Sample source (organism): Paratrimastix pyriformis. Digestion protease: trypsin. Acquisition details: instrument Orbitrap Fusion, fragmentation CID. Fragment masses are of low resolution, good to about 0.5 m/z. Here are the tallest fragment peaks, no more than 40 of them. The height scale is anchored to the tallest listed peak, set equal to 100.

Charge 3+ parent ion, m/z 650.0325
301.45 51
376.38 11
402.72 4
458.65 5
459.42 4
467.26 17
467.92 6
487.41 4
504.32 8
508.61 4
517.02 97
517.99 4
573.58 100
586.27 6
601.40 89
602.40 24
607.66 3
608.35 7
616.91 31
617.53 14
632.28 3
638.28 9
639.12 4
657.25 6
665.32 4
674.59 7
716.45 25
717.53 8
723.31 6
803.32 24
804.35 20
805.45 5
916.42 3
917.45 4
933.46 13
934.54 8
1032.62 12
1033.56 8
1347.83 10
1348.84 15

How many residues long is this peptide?
14 amino acid residues.

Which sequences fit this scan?
* (+229.16)-DLGAAFEVLSDPQK(+229.16): 99%

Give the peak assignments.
[(301.45, "y3++"), (376.38, "y1"), (467.26, "b7++"), (504.32, "y2"), (517.02, "b8++"), (573.58, "b9++"), (586.27, "b4"), (601.40, "y3"), (602.40, "y3 isotope"), (616.91, "b10++"), (657.25, "b5"), (665.32, "b11-H2O++"), (674.59, "b11++"), (716.45, "y4"), (803.32, "y5"), (916.42, "y6"), (933.46, "b7"), (934.54, "b7 isotope"), (1032.62, "b8"), (1033.56, "b8 isotope"), (1347.83, "b11")]

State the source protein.
DnaJ subfamily A member 2 (PAPYR_431, A0ABQ8UVP4), residues 58 to 71.

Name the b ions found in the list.
b4, b5, b7, b8, b9, b10 and b11.

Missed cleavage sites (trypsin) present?
Zero.

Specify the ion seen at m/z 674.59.
m/z 674.59 corresponds to b11++, i.e. the first 11 residues (DLGAAFEVLSD), charge 2+.